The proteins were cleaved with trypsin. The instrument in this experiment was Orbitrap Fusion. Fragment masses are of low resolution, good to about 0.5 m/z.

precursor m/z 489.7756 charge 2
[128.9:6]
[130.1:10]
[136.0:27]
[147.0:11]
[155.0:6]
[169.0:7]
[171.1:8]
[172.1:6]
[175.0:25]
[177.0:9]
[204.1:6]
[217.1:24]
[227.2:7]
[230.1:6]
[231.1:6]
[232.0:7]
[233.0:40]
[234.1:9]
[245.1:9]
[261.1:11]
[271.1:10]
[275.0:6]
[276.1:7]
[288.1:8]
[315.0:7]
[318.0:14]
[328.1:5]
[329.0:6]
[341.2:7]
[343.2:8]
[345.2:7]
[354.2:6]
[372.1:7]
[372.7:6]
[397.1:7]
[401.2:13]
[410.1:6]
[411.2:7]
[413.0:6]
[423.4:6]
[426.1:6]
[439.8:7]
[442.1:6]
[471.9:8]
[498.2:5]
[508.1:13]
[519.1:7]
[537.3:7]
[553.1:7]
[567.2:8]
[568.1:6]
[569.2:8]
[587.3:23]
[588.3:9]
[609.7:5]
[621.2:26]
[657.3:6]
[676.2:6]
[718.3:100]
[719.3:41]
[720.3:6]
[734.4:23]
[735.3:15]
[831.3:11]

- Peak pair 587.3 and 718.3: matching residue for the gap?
  The difference is 131.0, which corresponds to methionine (M), residue mass 131.0.

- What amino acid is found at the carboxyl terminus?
  That is arginine (R).

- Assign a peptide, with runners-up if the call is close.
  1. FIMGELIR (99%)

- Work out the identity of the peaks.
  y6 = 718.3, y6 13C = 719.3, a2 = 233.0, y1 = 175.0, y5 = 587.3, y3 = 401.2, y7 = 831.3, b2 = 261.1, y2-NH3 = 271.1, y5 13C = 588.3, y2 = 288.1

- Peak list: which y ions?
  y1, y2, y3, y5, y6 and y7.

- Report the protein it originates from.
  GTPase Era (era, Q110F4), residues 202 to 209.

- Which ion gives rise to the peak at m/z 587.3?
  Assignment for m/z 587.3: y5, i.e. the last 5 residues (GELIR), charge 1+.